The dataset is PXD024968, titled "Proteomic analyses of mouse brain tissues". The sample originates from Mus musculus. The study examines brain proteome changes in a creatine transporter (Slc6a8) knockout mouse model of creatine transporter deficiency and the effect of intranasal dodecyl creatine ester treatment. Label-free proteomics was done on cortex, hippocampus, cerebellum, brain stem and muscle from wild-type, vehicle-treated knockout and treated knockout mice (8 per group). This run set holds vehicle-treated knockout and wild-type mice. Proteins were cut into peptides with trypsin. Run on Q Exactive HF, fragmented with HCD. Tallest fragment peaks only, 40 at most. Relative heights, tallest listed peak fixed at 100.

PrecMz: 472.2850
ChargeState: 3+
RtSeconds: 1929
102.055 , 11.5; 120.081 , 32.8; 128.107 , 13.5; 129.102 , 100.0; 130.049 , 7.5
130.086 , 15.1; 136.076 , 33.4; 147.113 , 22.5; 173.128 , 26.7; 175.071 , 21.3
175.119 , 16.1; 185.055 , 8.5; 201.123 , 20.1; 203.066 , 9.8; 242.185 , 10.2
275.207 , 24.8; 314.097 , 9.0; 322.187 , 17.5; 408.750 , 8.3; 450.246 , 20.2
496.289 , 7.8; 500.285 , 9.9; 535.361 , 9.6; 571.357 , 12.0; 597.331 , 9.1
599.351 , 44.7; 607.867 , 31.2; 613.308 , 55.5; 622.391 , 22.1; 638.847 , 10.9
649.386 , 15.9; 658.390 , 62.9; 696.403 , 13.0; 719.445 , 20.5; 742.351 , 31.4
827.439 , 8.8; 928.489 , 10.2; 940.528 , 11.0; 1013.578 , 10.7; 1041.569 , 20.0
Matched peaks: 147.113 y1 +K, 275.207 y2 +K, 535.361 y4 +FI, 622.391 y5 +S, 719.445 y6 +P, 408.750 y7++ +P, 607.867 y10++ +LRE, 658.390 y11++ +T, 201.123 b2 +VT, 599.351 b5 +LRE, 696.403 b6 +P, 129.102 y1-H2O, 130.086 y1-NH3, 649.386 y11-H2O++, 173.128 a2, 571.357 a5, 242.185 int(IK), 496.289 int(LREP), 500.285 int(TLRE), 102.055 Imm-E, 120.081 Imm-F
Interpretation: VTLREPPSFIKK (confidence 0.99)
Mass error: -0.9 ppm; Intensity explained: 62%; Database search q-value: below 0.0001; Source protein: Titin (Ttn, A2ASS6); Location: 5368-5379; Organism: Mus musculus; Order not fixed by the main ion series: L3-E5, F9-I10